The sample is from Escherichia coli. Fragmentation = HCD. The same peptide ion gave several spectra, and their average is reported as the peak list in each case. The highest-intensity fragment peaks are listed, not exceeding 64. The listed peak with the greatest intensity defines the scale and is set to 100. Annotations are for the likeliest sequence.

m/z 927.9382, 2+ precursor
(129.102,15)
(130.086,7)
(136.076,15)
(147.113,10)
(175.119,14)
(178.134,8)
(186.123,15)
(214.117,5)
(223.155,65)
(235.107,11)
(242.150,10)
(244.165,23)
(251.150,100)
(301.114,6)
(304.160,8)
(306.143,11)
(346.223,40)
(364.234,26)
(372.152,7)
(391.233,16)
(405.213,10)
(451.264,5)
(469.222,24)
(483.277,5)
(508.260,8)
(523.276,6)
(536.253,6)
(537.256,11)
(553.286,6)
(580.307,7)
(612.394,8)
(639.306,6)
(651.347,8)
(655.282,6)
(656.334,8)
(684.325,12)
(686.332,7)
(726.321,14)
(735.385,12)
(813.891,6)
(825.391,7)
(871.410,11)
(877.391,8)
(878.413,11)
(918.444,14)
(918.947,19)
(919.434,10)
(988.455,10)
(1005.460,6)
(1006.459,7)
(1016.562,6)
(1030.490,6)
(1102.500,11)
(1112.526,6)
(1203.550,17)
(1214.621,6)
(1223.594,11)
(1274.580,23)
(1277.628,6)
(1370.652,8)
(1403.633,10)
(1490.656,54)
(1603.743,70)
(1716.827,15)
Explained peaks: [(136.076, "immonium Y"), (175.119, "y1"), (223.155, "a2"), (242.150, "internal-VAA"), (251.150, "b2"), (346.223, "b3-H2O"), (364.234, "b3"), (405.213, "internal-YVAA"), (451.264, "b4"), (469.222, "y3"), (580.307, "b5"), (651.347, "b6"), (655.282, "y5"), (726.321, "y6"), (825.391, "y7"), (988.455, "y8"), (1030.490, "b9"), (1112.526, "b10-NH3")]
Rank 1: HLISEATN(deam)YVAADYMR
Reliability: 0.99
Close rivals: none found
Monoisotopic mass: 1853.8618 Da; Intensity explained: 40%; Cleavages seen: 11 of 15; Protein's organism: Escherichia coli